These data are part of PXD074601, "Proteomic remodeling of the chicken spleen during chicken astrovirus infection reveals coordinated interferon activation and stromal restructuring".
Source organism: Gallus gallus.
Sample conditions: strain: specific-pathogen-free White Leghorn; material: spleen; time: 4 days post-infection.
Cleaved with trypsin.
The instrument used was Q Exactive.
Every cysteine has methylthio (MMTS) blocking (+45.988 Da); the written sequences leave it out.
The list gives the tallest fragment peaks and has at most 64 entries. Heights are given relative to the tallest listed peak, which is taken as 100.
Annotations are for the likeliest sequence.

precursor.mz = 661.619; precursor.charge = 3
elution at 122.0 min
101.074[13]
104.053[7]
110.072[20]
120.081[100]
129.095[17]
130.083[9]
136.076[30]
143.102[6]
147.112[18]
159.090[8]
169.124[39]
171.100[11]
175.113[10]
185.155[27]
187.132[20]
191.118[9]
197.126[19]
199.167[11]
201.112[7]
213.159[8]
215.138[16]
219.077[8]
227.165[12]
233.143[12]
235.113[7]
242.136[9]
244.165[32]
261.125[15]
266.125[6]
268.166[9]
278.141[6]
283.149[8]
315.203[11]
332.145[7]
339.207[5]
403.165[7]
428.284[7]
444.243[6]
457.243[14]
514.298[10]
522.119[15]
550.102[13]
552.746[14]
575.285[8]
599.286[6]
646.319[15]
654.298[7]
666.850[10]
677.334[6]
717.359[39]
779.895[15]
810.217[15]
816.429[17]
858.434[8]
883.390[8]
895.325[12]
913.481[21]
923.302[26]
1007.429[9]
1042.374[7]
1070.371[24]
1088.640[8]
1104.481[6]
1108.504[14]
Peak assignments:
104.053  M immonium
110.072  H immonium
120.081  F immonium
136.076  Y immonium
147.112  y1
197.126  int PV
244.165  y2
261.125  int PY
268.166  int PVA
315.203  y3
403.165  int AAME
444.243  y4
457.243  y9 2+
550.102  b4
575.285  y5
599.286  int PVAAME
646.319  y6
717.359  y7
810.217  b6
816.429  y8
913.481  y9
923.302  b7
1042.374  a8
1070.371  b8
Possible identities:
- CCNHPYLFPVAAMEAPK, 99%
Molecular formula: C87H131N21O22S5; Monoisotopic mass: 1981.8381 Da; Share of listed intensity explained: 52%; Cleavages seen: 12 of 16; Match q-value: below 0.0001; Protein match: Chromodomain-helicase-DNA-binding protein 4 (CHD4, A0A8V0ZGB8); Location: 1012-1028; Precursor neutral mass: 1981.835 Da; Order not fixed by the main ion series: C1-H4, P5-Y6